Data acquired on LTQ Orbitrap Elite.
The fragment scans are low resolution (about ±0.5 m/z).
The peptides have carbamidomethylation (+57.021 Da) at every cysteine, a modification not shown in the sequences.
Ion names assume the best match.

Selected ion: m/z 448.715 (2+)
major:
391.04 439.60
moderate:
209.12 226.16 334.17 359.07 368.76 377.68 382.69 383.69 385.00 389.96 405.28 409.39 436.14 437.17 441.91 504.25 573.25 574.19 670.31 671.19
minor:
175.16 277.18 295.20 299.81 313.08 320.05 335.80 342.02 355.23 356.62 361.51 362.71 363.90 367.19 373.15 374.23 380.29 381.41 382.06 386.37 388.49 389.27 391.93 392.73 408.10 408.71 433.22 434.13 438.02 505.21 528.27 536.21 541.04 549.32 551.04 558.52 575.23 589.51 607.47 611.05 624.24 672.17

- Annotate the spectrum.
  175.16 = y1 +R; 391.04 = y3 +SE; 504.25 = y4 +L; 671.19 = y5 +S[Phospho]; 385.00 = y6(2+) +P; 226.16 = b2 +KP; 373.15 = y3-H2O; 573.25 = y5-H3PO4; 670.31 = y6-H3PO4; 209.12 = b2-NH3; 295.20 = b3-H3PO4; 408.10 = b4-H3PO4; 624.24 = b6-H3PO4; 439.60 = precursor-H2O(2+); 391.93 = y3 13C; 505.21 = y4 13C; 574.19 = y5-H3PO4 13C; 672.17 = y5 13C

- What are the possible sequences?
  KPS[Phospho]LSER
Assignment confidence: 0.95
Next best: -

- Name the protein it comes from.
  Inositol 1,4,5-triphosphate receptor associated 2 (Irag2, Q60664), residues 441 to 447.